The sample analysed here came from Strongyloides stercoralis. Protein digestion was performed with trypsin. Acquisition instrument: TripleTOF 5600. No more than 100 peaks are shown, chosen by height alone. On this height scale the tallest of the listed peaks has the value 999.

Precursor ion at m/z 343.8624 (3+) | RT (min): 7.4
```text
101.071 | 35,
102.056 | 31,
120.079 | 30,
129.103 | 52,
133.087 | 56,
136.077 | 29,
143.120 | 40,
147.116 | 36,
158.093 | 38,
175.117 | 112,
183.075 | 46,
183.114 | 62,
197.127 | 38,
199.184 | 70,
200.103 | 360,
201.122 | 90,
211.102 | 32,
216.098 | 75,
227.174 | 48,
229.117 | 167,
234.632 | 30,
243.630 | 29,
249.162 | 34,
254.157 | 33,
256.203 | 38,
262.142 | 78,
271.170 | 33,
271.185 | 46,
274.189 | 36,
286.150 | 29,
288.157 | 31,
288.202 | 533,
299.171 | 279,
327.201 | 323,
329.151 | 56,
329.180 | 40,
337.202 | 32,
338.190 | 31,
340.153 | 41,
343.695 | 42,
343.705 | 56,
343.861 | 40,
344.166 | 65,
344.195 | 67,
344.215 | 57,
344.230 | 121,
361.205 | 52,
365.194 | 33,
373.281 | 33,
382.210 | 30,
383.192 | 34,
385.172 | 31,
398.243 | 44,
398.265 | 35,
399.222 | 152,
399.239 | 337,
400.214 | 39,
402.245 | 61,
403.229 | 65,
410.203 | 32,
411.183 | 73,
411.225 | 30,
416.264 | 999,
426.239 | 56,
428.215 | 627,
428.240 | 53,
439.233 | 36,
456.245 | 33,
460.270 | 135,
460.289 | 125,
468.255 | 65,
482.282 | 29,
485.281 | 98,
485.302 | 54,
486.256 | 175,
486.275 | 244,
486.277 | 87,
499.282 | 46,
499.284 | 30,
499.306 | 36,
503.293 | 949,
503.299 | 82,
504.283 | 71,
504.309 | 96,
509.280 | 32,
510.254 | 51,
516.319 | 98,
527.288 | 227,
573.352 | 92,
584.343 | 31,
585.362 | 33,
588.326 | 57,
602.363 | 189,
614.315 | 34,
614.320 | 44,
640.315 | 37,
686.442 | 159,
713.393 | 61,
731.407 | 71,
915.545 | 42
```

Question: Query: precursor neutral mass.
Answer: 1028.565 Da, from (m/z − 1.00728) × 3.

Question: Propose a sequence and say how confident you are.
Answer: AQVEVSQIR
Certainty: almost certain

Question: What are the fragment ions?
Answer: 101.071 imm(Q), 102.056 imm(E), 158.093 y1-NH3, 175.117 y1, 183.075 b2-NH3, 200.103 b2, 201.122 int VE-CO, 216.098 int SQ, 229.117 int VE, 288.202 y2, 299.171 b3, 329.180 int SQI, 338.190 precursor-NH3+++, 343.861 precursor+++, 399.239 y3-NH3, 410.203 b4-H2O, 411.183 b4-NH3, 416.264 y3, 428.215 b4, 456.245 int QVEV, 485.281 y4-H2O, 499.284 a5, 503.293 y4, 510.254 b5-NH3, 527.288 b5, 602.363 y5, 614.315 b6, 713.393 y6-H2O, 731.407 y6

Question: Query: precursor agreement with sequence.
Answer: theoretical_mz=343.8611; error=+3.8 ppm.

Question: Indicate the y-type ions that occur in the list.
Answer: y1, y2, y3, y4, y5 and y6.